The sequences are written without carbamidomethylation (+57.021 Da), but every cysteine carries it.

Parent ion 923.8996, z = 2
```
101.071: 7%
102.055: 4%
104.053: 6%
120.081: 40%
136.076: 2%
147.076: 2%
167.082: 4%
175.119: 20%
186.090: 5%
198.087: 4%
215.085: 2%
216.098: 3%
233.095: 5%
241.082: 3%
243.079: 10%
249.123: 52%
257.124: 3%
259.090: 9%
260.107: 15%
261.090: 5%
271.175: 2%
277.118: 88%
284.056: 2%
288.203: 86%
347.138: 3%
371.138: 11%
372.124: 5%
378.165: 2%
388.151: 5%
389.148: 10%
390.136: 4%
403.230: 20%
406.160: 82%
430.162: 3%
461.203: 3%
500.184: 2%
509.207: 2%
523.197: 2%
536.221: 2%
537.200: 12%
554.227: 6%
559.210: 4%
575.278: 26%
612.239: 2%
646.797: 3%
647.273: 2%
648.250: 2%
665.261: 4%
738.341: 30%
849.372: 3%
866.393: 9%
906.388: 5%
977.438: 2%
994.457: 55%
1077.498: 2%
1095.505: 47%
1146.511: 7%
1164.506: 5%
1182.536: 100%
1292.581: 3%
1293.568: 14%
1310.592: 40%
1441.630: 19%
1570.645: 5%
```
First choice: FEEMQSTAGQYGDDLR
How sure: very high, 99%
Modified residues: none
Backbone bonds with an ion: 12 of 15
Labelled peaks: 101.071 = Q immonium, 102.055 = E immonium, 104.053 = M immonium, 120.081 = F immonium, 136.076 = Y immonium, 175.119 = y1, 198.087 = internal-QS-H2O, 216.098 = internal-QS, 233.095 = internal-EM-CO, 241.082 = internal-EE-H2O, 243.079 = internal-EM-H2O, 249.123 = a2, 257.124 = internal-AGQ, 259.090 = internal-EE, 260.107 = internal-MQ, 261.090 = internal-EM, 271.175 = y2-NH3, 277.118 = b2, 288.203 = y2, 347.138 = internal-MQS, 371.138 = internal-EMQ-H2O, 372.124 = internal-EEM-H2O, 378.165 = a3, 388.151 = b3-H2O, 389.148 = internal-EMQ, 390.136 = internal-EEM, 403.230 = y3, 406.160 = b3, 509.207 = a4, 537.200 = b4, 575.278 = y5, 646.797 = y12-H2O++, 665.261 = b5, 738.341 = y6, 849.372 = y7-NH3, 866.393 = y7, 906.388 = y8-NH3, 977.438 = y9-NH3, 994.457 = y9, 1077.498 = y10-H2O, 1095.505 = y10, 1182.536 = y11, 1292.581 = y12-H2O, 1293.568 = y12-NH3, 1310.592 = y12, 1441.630 = y13

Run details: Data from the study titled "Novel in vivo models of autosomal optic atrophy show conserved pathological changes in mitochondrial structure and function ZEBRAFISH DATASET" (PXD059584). Sample origin: Danio rerio. Proteins were cut into peptides with trypsin. Mass spectrometer used: Q Exactive. Note that fragments of known charge are reported as if singly charged.